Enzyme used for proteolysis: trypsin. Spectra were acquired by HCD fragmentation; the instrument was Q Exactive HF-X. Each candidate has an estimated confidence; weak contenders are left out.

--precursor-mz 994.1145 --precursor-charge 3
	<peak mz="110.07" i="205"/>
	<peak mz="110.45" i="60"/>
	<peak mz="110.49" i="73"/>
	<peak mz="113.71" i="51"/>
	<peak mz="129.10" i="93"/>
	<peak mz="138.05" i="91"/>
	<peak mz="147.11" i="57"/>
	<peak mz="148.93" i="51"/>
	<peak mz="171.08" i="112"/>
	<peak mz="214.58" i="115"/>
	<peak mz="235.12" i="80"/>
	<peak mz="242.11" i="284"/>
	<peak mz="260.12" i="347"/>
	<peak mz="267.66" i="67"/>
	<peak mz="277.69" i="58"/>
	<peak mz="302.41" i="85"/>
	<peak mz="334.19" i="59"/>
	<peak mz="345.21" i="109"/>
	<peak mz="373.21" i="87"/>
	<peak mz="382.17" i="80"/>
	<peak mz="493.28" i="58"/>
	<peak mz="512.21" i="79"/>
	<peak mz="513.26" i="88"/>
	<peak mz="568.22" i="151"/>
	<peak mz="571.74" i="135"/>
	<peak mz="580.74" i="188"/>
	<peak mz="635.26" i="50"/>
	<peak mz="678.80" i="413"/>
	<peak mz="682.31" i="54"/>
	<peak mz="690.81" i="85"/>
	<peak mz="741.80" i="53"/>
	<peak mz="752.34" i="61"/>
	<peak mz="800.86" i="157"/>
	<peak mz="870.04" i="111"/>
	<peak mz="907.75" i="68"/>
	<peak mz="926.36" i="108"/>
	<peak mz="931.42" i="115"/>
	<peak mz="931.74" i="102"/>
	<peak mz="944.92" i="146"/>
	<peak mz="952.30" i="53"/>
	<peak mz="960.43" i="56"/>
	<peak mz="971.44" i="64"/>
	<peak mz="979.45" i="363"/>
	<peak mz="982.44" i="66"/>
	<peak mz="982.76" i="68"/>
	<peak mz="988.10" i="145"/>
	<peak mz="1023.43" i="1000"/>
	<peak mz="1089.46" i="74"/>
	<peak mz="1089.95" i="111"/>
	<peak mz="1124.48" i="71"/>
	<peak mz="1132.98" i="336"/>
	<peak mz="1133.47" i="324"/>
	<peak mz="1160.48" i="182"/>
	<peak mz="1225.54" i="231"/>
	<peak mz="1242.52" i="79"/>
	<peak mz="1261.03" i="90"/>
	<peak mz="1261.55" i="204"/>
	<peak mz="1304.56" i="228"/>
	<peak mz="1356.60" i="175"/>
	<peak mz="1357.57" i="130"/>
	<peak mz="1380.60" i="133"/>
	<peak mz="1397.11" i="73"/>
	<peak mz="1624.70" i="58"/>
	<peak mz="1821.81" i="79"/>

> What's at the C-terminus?
Lysine, K.

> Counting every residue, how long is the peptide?
It has 27 residues.

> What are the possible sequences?
TSALSAK[+57.0215]SC[+57.0215]ESNSPFPVHPGTAEC[+57.0215]C[+57.0215]TK (high)

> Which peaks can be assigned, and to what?
110.07 H immonium, 129.10 y1-H2O, 147.11 y1, 171.08 b2-H2O, 235.12 internal HP, 242.11 b3-H2O, 260.12 b3, 334.19 internal PVH, 345.21 a4, 373.21 b4, 512.21 y9 2+, 513.26 b6-H2O, 568.22 y4, 571.74 y10-H2O 2+, 580.74 y10 2+, 678.80 y12 2+, 682.31 b13-NH3 2+, 690.81 b13 2+, 752.34 y13 2+, 800.86 y14 2+, 926.36 y8, 931.42 y25 3+, 944.92 y17 2+, 960.43 y26 3+, 979.45 b18 2+, 988.10 precursor-H2O 3+, 1023.43 y9, 1089.46 y19 2+, 1124.48 y20-NH3 2+, 1132.98 y20 2+, 1160.48 y10, 1225.54 y21 2+, 1242.52 y11-NH3, 1261.03 y22 2+, 1304.56 y23 2+, 1356.60 y12, 1380.60 b13, 1624.70 b15